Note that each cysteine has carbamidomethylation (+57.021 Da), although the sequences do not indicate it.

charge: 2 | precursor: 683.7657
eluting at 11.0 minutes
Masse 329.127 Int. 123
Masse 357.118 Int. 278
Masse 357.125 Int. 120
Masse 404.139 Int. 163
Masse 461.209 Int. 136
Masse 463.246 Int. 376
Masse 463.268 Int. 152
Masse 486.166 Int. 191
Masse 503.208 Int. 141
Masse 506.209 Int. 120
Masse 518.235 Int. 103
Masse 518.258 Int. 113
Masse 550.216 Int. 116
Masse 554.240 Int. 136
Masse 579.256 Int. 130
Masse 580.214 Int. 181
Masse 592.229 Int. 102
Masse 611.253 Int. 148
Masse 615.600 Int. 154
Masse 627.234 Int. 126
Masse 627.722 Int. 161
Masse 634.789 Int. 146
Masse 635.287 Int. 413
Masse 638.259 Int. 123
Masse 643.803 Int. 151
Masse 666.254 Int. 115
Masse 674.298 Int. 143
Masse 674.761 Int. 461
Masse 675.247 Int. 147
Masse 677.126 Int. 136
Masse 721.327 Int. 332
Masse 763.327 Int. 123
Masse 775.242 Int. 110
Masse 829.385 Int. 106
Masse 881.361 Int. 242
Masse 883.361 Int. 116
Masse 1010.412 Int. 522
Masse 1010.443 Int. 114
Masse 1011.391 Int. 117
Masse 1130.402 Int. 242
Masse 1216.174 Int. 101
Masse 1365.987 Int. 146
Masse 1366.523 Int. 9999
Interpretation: LY[Phospho]ECEECRK
Confidence: high, 99%
Monoisotopic mass: 1365.5094 Da; Precursor mass error: +5.4 ppm; Share of listed intensity explained: 74%; Protein: Zinc finger protein 829 (ZNF829, Q3KNS6); Residues: 351-359; Observed mass: 1365.517 Da; Stretches of unproven order: L1-Y2, C7-K9
Fragment assignments: 329.127 a2, 357.118 b2, 463.246 y3, 486.166 b3, 674.761 precursor-H2O^2+, 675.247 precursor-NH3^2+, 721.327 y5, 775.242 b5, 881.361 y6, 1010.412 y7, 1366.523 precursor

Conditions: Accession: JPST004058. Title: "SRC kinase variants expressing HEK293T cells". organism=Homo sapiens. Recorded for this sample: strain: HEK293T; material: cell lysate; extract: TiO2 phosphopeptide enrichment. enzyme=trypsin.